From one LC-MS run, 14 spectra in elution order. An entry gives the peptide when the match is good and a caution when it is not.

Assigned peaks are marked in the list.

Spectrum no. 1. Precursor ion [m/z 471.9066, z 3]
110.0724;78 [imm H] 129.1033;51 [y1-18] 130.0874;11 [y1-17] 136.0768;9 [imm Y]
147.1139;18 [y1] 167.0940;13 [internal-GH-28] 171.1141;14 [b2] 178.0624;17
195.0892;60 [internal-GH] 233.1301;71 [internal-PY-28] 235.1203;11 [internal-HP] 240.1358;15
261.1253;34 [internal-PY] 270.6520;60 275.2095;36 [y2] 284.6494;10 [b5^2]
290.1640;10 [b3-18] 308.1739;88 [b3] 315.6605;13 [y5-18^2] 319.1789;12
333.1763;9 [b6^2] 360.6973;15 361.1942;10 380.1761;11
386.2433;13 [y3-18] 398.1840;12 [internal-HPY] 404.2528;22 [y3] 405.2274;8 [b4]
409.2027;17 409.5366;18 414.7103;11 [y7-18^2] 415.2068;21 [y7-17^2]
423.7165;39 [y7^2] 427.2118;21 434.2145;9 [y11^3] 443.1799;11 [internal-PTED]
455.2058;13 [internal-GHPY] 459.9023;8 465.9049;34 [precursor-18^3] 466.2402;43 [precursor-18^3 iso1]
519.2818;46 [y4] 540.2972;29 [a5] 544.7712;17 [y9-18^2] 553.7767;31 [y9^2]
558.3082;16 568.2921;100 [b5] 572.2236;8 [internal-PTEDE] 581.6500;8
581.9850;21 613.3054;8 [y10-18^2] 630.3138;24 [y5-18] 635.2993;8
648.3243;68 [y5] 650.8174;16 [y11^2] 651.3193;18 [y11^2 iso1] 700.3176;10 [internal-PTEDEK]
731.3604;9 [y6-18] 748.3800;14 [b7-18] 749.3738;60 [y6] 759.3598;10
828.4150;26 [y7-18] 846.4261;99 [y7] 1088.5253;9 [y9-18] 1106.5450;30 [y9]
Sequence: IGHPYPTEDEKK (99%)
Precursor mass error: +3.1 ppm
Intensity explained: 84%
Taxon: Homo sapiens

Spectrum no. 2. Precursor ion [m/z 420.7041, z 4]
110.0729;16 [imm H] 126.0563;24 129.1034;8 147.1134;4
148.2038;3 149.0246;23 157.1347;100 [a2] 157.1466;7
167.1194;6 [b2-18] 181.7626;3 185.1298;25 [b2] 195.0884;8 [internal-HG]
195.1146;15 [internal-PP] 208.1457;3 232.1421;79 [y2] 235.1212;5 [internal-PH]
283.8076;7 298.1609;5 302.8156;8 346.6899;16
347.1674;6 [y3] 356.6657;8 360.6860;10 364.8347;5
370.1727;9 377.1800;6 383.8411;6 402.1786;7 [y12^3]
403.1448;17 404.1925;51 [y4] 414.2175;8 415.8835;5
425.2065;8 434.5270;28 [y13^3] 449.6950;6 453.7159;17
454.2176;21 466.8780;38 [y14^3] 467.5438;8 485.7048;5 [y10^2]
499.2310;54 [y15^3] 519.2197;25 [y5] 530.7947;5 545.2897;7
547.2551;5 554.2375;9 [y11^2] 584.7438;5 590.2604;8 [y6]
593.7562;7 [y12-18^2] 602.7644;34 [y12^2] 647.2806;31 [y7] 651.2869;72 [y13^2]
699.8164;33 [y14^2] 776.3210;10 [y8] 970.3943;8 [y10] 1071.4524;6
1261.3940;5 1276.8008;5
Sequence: ALPPPPHGHEGADGDGR (99%)
Precursor mass error: +3.6 ppm
Intensity explained: 71%
Taxon: Homo sapiens

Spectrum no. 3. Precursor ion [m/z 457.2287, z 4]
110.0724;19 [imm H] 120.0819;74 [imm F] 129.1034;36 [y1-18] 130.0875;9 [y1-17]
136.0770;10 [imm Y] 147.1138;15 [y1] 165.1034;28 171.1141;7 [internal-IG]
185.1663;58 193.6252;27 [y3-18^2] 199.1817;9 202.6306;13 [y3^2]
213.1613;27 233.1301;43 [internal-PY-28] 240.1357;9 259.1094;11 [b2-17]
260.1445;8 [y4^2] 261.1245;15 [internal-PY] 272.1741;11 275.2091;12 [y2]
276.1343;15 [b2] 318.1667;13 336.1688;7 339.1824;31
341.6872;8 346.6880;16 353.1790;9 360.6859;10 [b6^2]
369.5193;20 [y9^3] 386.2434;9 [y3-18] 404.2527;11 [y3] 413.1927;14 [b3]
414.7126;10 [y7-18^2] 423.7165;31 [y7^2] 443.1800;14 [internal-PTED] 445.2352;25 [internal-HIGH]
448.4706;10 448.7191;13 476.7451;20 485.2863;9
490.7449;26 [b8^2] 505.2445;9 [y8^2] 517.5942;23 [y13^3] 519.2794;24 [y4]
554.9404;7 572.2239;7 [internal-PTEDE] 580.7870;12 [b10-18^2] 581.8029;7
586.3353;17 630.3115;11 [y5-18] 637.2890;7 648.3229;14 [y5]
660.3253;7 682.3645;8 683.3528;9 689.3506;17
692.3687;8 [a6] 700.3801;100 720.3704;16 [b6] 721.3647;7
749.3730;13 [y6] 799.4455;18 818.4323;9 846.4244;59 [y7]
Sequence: FQHIGHPYPTEDEKK (99%)
Precursor mass error: +3.4 ppm
Intensity explained: 58%
Taxon: Homo sapiens

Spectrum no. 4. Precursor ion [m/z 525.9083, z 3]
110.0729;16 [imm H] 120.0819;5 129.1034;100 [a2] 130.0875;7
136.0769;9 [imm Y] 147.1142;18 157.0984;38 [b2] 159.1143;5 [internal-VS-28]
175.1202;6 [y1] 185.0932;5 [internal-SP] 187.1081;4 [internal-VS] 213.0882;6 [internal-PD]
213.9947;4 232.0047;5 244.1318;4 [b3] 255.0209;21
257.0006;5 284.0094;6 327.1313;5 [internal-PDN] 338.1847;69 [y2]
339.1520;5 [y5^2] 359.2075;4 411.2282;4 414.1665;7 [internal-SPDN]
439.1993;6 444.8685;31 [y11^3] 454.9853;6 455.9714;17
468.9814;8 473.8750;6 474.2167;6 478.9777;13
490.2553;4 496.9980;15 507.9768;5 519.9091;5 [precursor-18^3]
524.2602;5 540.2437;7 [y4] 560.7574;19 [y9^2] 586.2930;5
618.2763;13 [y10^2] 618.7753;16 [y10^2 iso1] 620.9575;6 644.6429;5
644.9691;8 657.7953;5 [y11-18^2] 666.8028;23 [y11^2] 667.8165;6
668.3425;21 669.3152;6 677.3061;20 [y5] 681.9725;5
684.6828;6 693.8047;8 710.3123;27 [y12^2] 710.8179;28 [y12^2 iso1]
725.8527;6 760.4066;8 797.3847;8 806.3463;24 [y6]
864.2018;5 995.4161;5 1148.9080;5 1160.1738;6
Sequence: GVSPDNSIEHSDYR (99%)
Precursor mass error: +4.4 ppm
Intensity explained: 63%
Taxon: Homo sapiens

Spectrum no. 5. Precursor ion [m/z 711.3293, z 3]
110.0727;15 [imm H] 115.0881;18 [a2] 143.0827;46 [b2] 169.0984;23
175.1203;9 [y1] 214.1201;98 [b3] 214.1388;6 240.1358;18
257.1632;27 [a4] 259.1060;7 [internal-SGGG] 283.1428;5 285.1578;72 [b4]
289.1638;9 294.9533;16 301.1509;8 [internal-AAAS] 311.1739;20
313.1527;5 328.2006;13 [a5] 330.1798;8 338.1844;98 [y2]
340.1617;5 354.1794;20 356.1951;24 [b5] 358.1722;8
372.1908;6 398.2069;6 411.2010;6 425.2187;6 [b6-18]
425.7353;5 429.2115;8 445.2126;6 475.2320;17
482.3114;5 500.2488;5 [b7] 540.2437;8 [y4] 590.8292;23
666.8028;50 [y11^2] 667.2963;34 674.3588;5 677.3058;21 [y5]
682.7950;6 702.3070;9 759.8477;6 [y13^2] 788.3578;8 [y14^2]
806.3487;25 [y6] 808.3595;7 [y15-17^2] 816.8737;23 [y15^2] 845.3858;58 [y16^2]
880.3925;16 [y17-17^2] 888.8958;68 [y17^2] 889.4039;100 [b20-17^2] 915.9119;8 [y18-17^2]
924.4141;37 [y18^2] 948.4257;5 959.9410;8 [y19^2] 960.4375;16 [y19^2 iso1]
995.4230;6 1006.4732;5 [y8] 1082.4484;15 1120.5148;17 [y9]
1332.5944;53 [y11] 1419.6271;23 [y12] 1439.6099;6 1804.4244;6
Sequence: AAAAASGGGVSPDNSIEHSDYR (99%)
Precursor mass error: +4.4 ppm
Intensity explained: 76%
Taxon: Homo sapiens

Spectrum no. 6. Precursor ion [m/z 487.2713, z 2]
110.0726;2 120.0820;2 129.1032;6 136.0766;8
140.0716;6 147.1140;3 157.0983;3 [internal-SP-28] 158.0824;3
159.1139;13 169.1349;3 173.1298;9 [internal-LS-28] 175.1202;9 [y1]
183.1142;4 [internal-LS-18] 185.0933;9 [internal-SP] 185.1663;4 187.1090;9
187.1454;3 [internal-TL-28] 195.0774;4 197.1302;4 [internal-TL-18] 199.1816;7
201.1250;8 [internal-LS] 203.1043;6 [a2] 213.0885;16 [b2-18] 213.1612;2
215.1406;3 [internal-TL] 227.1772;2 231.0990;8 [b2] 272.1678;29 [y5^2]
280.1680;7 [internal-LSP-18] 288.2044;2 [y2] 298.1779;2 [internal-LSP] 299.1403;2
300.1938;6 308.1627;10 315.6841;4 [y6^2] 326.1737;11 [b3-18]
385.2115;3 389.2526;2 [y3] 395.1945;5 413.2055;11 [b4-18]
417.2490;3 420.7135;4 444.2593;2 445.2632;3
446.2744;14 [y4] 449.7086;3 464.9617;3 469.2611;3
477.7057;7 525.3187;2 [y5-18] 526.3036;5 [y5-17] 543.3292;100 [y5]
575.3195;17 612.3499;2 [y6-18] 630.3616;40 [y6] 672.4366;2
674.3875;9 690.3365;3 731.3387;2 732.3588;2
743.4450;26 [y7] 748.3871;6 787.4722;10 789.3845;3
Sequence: Q[Deamidated]TLSPGTIR (99%)
Precursor mass error: +4.1 ppm
Intensity explained: 65%
Taxon: Homo sapiens

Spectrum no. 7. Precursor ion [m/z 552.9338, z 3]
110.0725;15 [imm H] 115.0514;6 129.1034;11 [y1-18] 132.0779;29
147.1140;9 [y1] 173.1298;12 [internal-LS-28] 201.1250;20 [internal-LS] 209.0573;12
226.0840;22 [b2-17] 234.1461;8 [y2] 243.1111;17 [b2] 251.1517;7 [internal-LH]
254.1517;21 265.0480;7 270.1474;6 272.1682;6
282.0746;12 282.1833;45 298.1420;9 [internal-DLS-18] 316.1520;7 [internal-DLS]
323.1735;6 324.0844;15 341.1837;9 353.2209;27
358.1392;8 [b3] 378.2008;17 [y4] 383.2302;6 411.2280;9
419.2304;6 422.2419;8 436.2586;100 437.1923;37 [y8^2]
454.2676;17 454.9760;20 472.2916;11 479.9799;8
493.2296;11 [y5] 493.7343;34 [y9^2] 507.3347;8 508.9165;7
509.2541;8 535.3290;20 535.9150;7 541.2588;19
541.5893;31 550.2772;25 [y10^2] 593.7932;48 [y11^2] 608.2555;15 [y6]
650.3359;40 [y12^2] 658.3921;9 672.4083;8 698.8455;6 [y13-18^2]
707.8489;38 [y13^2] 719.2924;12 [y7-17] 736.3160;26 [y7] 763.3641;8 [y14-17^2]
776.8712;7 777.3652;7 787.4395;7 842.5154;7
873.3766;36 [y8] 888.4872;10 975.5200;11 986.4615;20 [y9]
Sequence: NQDLSILHQDDGSSK (99%)
Precursor mass error: +2.7 ppm
Intensity explained: 48%
Taxon: Homo sapiens

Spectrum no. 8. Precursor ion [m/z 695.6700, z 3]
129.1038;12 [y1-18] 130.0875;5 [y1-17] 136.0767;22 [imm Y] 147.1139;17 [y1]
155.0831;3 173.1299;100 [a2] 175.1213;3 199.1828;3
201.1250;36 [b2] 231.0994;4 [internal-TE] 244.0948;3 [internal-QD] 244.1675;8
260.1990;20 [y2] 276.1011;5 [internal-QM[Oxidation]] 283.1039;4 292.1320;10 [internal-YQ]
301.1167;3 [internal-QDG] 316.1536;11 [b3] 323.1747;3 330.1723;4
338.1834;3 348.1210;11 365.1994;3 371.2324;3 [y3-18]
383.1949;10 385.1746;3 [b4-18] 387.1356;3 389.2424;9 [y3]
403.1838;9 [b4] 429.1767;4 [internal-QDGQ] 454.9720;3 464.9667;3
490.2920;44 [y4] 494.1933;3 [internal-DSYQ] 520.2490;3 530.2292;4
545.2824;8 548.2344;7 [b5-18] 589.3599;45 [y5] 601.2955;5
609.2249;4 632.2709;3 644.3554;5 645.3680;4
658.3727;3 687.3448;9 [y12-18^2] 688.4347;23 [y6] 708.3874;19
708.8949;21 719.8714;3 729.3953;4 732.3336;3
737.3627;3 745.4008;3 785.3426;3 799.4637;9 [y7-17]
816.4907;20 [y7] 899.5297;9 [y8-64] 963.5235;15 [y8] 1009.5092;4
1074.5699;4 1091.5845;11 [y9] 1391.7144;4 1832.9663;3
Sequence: SIDSYQDGQQM[Oxidation]QVVTELK (99%)
Precursor mass error: +7.2 ppm
Intensity explained: 73%
Taxon: Homo sapiens

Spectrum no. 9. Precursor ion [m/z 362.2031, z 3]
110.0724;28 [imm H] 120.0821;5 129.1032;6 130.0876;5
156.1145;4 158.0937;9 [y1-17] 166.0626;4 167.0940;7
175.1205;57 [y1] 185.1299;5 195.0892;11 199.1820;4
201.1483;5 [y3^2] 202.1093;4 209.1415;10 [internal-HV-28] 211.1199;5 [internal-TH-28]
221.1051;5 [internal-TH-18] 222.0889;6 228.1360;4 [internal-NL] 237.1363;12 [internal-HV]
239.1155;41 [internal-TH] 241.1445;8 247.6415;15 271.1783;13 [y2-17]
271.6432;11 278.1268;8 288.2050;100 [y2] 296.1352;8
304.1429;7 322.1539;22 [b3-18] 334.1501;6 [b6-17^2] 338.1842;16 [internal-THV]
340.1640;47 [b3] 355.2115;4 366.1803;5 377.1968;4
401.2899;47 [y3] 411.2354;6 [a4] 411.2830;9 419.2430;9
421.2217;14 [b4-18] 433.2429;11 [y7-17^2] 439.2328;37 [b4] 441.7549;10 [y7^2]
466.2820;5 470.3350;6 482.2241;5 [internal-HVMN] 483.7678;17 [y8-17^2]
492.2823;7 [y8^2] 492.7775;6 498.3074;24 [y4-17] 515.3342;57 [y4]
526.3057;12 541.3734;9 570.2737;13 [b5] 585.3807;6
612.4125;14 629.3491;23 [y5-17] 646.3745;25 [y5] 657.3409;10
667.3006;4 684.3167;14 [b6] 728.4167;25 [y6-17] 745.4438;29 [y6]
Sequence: TTHVMNLLR (99%)
Precursor mass error: +1.4 ppm
Intensity explained: 77%

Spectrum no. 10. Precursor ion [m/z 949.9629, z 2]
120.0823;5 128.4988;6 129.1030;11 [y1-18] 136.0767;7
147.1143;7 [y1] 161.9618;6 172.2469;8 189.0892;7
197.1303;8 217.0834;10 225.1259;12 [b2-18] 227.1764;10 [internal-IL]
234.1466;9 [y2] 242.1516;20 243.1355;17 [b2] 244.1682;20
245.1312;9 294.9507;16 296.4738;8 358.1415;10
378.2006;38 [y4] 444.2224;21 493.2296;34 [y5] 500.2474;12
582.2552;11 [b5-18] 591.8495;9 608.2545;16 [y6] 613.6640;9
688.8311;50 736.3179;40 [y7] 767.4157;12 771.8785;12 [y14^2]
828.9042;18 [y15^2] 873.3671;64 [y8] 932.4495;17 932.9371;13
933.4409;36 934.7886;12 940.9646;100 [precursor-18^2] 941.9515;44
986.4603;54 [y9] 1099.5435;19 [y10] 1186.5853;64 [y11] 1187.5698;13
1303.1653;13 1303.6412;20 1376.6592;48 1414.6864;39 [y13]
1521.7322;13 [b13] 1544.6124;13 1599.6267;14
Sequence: Q[Deamidated]LNQDLSILHQDDGSSK (95%)
Precursor mass error: +5.0 ppm
Intensity explained: 54%
Taxon: Homo sapiens

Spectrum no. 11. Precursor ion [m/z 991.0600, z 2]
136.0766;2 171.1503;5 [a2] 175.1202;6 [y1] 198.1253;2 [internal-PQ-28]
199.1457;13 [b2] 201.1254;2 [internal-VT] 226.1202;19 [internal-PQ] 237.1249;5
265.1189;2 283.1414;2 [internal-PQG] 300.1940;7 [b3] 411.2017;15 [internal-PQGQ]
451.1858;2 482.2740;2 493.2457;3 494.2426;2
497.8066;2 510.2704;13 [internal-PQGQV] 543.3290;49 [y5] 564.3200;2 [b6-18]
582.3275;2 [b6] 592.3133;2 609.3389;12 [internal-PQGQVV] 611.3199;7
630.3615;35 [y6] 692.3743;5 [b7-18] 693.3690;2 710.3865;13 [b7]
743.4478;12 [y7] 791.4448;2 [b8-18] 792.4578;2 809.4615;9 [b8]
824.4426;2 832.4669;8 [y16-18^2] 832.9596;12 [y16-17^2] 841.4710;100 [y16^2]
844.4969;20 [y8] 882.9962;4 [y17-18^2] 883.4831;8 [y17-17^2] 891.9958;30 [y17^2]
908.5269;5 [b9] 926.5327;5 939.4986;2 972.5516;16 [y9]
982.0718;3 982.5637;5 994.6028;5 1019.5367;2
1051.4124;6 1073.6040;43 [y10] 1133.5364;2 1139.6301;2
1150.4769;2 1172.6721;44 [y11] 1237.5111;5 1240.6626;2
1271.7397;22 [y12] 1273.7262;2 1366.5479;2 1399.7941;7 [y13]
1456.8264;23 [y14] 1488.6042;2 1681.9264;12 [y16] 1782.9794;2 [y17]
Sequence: VVTPQGQVVTQTLSPGTIR (99%)
Precursor mass error: +2.6 ppm
Intensity explained: 88%
Taxon: Homo sapiens

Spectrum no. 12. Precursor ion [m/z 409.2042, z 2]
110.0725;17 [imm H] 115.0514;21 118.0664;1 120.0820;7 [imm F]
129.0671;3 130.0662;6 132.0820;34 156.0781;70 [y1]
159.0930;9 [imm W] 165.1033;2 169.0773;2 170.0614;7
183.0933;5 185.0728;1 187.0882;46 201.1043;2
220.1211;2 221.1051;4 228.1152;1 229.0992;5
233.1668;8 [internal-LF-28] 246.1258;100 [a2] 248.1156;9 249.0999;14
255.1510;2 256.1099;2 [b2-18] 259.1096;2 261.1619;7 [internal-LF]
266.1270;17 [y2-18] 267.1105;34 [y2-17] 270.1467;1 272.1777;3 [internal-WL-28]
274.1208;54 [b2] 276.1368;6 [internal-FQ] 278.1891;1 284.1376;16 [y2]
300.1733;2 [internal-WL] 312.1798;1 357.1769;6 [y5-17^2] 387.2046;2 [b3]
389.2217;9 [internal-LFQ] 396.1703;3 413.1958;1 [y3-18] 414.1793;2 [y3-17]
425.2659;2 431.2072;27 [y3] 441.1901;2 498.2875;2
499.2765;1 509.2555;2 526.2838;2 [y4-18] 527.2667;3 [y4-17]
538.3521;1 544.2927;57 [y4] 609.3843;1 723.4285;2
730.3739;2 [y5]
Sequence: SWLFQH (99%)
Precursor mass error: +2.4 ppm
Intensity explained: 71%

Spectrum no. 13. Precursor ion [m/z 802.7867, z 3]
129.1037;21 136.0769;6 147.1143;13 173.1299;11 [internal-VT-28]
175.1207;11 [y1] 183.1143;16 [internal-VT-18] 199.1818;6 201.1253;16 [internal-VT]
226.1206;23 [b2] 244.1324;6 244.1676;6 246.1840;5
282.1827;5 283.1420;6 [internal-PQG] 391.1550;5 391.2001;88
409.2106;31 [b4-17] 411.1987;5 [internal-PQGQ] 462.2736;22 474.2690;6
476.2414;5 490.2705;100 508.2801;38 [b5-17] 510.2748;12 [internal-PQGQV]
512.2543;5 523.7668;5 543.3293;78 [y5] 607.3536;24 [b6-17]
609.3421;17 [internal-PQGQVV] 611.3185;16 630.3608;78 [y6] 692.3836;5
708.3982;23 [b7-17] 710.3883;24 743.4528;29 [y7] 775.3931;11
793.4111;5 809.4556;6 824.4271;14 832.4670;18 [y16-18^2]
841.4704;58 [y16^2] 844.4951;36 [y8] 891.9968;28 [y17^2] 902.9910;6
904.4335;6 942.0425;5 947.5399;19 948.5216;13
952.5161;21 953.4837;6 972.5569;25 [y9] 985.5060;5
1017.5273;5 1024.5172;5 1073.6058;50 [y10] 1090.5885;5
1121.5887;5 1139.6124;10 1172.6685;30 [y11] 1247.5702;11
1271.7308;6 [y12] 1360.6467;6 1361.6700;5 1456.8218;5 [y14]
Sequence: QPVTVVTPQGQVVTQTLSPGTIR (99%)
Precursor mass error: +4.3 ppm
Intensity explained: 57%
Taxon: Homo sapiens

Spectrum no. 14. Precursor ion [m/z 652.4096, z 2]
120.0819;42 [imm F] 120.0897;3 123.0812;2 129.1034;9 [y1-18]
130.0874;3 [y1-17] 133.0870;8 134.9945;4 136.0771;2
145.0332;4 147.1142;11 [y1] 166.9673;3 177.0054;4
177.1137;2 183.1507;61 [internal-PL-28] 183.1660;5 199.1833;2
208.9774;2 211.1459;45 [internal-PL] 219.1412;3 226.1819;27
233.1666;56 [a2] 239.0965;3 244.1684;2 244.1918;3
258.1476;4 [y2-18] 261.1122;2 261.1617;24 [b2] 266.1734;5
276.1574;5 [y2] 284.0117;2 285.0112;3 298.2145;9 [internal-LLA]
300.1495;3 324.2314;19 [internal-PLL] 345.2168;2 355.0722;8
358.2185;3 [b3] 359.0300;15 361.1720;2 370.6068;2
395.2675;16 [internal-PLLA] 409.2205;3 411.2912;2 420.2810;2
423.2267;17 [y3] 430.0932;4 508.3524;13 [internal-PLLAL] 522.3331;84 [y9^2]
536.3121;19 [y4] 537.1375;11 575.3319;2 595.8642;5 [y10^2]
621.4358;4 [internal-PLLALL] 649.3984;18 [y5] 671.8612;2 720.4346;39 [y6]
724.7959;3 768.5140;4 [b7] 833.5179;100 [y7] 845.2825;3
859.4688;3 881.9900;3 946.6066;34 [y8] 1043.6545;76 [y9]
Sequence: LFPLLALLFEK (80%); alternatively LFPLLALIFEK (15%)
The I/L forms fit the peaks equally well.

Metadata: The sample derives from Homo sapiens. Which fragmentation method? HCD.